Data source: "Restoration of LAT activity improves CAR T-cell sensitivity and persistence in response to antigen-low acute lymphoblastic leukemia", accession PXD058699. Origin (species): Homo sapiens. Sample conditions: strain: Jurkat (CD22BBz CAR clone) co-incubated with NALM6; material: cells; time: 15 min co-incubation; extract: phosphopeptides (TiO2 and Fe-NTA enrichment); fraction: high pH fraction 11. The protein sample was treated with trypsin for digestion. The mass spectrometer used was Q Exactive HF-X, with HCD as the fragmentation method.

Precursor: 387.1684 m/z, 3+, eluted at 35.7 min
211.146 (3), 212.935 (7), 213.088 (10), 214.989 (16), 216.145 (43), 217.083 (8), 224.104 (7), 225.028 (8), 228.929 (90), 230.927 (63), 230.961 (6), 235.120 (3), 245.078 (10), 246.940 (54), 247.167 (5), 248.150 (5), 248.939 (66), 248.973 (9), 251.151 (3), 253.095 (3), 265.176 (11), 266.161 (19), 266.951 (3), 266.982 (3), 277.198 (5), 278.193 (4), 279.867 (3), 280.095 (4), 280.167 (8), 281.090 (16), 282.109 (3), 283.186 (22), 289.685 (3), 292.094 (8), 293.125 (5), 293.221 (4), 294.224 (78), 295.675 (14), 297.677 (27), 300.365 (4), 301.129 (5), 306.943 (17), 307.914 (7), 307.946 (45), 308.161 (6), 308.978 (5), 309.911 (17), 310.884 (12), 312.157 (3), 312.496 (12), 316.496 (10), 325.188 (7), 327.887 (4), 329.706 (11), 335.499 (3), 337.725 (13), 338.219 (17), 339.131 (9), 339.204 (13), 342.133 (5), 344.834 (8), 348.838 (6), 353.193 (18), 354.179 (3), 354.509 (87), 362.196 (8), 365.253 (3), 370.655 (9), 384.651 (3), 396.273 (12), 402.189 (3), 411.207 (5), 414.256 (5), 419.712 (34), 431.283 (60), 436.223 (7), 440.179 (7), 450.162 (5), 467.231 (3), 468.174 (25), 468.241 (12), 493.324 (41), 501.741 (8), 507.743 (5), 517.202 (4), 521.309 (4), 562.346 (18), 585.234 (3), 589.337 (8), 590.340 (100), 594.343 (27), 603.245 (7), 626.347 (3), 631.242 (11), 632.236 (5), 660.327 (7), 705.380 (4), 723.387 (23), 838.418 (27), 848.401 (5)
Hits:
* GS[Phospho]PDEYHLR[Label:13C(6)] | 0.99
Modifications: phosphorylation on S2 and a heavy SILAC label on R9
Error: +2.7 ppm
Backbone bonds with an ion: 6 of 8
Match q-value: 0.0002
From protein: E3 ubiquitin-protein ligase RNF168 (RNF168, Q8IYW5)
Protein positions: 469-477
Species: Homo sapiens
Precursor neutral mass: 1158.483 Da
Order not fixed by the main ion series: G1-S2, L8-R9
Labelled peaks: 216.145 y3^2, 224.104 b3-H3PO4, 225.028 b2, 277.198 y2-NH3, 294.224 y2, 297.677 y4^2, 312.496 y7^3, 339.131 b4-H3PO4, 342.133 internal-PDE, 353.193 y5-H2O^2, 354.509 precursor-H3PO4^3, 362.196 y5^2, 384.651 b7-H3PO4^2, 414.256 y3-NH3, 419.712 y6^2, 431.283 y3, 468.174 b5-H3PO4, 468.241 y7^2, 594.343 y4, 631.242 b6-H3PO4, 705.380 y5-H2O, 723.387 y5, 838.418 y6